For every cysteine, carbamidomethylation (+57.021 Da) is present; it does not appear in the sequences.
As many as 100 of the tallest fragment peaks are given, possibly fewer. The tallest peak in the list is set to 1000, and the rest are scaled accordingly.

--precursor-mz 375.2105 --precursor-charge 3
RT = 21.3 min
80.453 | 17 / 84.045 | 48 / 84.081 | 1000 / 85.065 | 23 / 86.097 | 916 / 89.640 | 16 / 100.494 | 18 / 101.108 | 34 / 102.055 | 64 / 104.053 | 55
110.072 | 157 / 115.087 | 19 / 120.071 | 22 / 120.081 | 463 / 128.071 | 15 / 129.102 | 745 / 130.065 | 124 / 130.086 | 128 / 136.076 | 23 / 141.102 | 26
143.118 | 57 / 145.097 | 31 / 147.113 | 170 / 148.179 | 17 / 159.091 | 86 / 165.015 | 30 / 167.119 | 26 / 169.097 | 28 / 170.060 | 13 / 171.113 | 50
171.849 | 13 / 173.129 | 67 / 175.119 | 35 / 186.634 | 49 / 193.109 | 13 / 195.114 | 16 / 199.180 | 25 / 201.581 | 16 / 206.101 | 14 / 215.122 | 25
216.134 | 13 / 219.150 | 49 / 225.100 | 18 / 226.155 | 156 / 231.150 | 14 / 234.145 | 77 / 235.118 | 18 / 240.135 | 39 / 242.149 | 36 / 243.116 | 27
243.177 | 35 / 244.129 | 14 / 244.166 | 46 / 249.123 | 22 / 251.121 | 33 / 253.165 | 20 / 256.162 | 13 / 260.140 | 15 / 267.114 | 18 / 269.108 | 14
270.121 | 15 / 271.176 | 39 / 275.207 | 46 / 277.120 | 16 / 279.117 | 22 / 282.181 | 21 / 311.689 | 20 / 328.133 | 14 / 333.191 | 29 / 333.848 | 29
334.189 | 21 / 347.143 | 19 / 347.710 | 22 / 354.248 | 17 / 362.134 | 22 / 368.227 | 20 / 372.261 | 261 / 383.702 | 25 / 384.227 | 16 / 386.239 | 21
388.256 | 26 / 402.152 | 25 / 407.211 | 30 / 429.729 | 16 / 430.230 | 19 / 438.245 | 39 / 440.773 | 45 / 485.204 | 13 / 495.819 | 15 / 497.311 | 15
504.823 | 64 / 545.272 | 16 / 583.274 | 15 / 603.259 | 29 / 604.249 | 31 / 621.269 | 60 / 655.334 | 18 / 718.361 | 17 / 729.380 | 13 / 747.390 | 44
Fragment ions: y1 +K = 147.113; y2 +K = 275.207; y3 +P = 372.261; y3²⁺ = 186.634; y4²⁺ +I = 243.177; y1-H2O = 129.102; y1-NH3 = 130.086; y3-H2O = 354.248; b5-H2O = 621.269; a1 = 101.108; imm. E-H2O = 84.045; imm. K-NH3 = 84.081; imm. L/I = 86.097; imm. E = 102.055; imm. M = 104.053; imm. F = 120.081
Proposed peptide: KM(+15.99)FESIPKK, highly likely, 85% / other, less likely, 15%
Precursor mass error: -0.9 ppm
Intensity explained: 62%
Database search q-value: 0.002
Measured neutral mass: 1122.610 Da

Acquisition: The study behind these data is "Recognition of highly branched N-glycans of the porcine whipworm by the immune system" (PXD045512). In terms of species, the sample is from Trichuris suis. Digestion protease: trypsin. MS/MS acquired on Q Exactive.